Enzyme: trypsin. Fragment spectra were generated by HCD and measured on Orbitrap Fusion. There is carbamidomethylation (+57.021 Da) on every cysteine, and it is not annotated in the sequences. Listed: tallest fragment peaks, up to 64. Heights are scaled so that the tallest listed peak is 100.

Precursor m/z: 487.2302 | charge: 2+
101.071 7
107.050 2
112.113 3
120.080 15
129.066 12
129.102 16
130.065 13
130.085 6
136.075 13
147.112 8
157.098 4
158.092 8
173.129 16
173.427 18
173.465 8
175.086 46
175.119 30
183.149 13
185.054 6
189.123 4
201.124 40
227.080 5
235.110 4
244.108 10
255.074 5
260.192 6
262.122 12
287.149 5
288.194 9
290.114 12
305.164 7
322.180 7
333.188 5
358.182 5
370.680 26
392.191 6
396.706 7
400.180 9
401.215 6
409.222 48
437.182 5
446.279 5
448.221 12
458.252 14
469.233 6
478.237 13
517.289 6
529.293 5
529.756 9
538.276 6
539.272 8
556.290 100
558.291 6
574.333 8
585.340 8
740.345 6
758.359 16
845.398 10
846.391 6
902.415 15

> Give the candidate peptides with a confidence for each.
AGSW(ox)FSFR
P(correct): 0.90

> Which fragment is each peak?
556.29 y4; 409.22 y3; 175.12 y1; 370.68 y5-H2O 2+; 758.36 y5; 120.08 immonium F; 902.42 y7; 290.11 internal SW(ox); 129.07 b2; 845.40 y6; 158.09 y1-NH3; 539.27 y4-NH3; 101.07 a2; 305.16 y2-NH3; 392.19 y3-NH3; 740.35 y5-H2O; 538.28 y4-H2O; 437.18 internal SW(ox)F; 235.11 internal FS

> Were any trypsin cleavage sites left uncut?
No site was missed.

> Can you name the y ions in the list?
y1, y3, y4, y5, y6 and y7.